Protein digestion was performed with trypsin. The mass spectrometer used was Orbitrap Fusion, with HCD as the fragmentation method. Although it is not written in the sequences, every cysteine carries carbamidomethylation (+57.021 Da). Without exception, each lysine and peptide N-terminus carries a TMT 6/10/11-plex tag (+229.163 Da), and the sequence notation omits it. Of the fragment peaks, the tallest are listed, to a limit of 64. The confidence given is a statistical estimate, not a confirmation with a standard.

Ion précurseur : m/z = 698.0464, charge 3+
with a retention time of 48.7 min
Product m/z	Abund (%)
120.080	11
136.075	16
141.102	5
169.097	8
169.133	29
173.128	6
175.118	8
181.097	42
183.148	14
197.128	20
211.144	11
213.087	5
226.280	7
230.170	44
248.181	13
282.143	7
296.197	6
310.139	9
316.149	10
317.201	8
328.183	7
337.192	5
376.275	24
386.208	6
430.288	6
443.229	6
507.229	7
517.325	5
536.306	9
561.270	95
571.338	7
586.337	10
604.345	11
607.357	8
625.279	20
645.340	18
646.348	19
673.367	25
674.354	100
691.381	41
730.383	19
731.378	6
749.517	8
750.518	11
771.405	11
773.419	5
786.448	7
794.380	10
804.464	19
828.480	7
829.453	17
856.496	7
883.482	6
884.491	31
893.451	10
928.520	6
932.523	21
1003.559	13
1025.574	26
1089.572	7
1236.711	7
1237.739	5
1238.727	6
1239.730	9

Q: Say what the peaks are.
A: y1 +R (175.118) | y4 +GM(ox)Q (507.229) | y7 +STV (794.380) | y8 +V (893.451) | y10 +PV (1089.572) | b1 +S (317.201) | b2 +L (430.288) | b3 +S (517.325) | b4 +S (604.345) | b5 +S (691.381) | b6 +L (804.464) | b7 +Q (932.523) | b8 +A (1003.559) | y7-CH4SO (730.383) | y8-CH4SO (829.453) | y9-CH4SO (928.520) | y10-CH4SO (1025.574) | b4-H2O (586.337) | b5-H2O (673.367) | b6-H2O (786.448) | internal PVV (296.197) | intact tag (230.170)

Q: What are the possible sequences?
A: SLSSSLQAPVVSTVGM(ox)QR (0.99)

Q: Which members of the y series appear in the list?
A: y1, y4, y7, y8 and y10.

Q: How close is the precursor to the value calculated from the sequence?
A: Error in ppm: -1.1 (calculated m/z 698.0472).

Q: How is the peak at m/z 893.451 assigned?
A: The annotation at m/z 893.451 is y8, which stands for the last 8 residues (VSTVGMQR), charge 1+.

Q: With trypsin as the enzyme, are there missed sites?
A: It has none.